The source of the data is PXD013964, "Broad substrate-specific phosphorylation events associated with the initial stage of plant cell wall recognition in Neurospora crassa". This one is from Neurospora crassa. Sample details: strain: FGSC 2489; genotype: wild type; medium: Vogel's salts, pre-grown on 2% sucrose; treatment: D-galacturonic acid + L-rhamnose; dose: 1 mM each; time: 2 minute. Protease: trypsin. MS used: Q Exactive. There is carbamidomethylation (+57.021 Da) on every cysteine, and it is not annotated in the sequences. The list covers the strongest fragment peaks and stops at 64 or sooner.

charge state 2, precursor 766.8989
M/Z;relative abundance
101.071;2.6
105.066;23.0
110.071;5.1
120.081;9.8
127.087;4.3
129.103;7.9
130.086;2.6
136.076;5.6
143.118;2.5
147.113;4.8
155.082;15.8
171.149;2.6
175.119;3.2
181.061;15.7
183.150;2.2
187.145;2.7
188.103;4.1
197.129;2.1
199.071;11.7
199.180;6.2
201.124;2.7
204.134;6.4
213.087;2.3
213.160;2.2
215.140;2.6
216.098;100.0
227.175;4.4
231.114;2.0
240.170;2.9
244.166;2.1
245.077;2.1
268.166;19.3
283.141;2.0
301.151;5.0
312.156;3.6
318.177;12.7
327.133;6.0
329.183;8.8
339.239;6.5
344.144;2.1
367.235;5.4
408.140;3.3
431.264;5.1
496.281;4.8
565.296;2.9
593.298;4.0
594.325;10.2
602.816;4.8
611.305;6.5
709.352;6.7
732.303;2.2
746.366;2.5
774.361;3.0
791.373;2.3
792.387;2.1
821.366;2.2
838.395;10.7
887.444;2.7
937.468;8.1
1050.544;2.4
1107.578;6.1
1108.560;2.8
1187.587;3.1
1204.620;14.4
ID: SQLPGLVEDYLNGK (almost certain, 99%)
Modified residues: none | Chemical formula: C68H109N17O23 | Intensity explained: 69% | Cleavages seen: 12 of 13 | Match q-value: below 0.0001 | From protein: S-(hydroxymethyl)glutathione dehydrogenase (NCU06652, Q1K6M8) | Residues whose order the peaks leave open: S1-Q2
Assigned peaks:
imm Q: 101.071
PG-CO internal: 127.087
y1-H2O: 129.103
y1-NH3: 130.086
imm Y: 136.076
y1: 147.113
PG internal: 155.082
a2: 188.103
b2-NH3: 199.071
y2: 204.134
LV internal: 213.160
b2: 216.098
ED internal: 245.077
LPG internal: 268.166
y3-NH3: 301.151
b3-NH3: 312.156
y3: 318.177
b3: 329.183
VED internal: 344.144
PGLV internal: 367.235
EDY internal: 408.140
y4: 431.264
y5: 594.325
y11++: 602.816
PGLVED internal: 611.305
y6: 709.352
y7-NH3: 821.366
y7: 838.395
y8: 937.468
y9: 1050.544
y10: 1107.578
y11-NH3: 1187.587
y11: 1204.620